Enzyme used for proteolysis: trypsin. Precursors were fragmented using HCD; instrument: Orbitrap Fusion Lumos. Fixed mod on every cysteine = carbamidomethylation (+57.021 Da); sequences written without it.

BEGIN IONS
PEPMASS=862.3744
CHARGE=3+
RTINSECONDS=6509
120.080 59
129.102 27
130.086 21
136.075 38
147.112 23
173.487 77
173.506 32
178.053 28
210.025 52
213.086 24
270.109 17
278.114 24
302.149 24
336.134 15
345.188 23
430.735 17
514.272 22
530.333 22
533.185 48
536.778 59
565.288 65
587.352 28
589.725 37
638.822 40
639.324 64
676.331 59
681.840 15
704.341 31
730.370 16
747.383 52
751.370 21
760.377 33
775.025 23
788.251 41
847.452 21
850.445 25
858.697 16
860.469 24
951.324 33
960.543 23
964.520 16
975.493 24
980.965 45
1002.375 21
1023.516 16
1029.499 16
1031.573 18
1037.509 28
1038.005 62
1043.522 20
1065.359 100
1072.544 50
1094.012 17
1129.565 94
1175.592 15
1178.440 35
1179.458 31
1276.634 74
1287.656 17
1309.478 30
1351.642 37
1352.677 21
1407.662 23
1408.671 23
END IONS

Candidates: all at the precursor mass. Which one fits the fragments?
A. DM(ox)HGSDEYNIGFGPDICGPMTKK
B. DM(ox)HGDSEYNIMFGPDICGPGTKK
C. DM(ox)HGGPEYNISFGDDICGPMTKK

DM(ox)HGDSEYNIMFGPDICGPGTKK, candidate B. Matches (b and y ions) = 9 for A, 22 for B and 1 for C.

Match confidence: confident
Fragment matches: 120.080 is immonium F, 129.102 is y1-H2O+, 130.086 is y1-NH3+, 136.075 is immonium Y, 147.112 is y1+, 213.086 is int PD, 270.109 is int GPD, 278.114 is int YN, 302.149 is int FGP, 430.735 is y8++, 530.333 is y5+, 533.185 is b9++, 536.778 is y10++, 565.288 is y11++, 587.352 is y6+, 589.725 is b10++, 638.822 is y12++, 704.341 is y13++, 747.383 is y7+, 775.025 is y21+++, 788.251 is b7+, 860.469 is y8+, 951.324 is b8+, 975.493 is y9+, 1065.359 is b9+, 1072.544 is y10+, 1129.565 is y11+, 1178.440 is b10+, 1276.634 is y12+, 1309.478 is b11+, 1407.662 is y13+, 1408.671 is y13+ iso1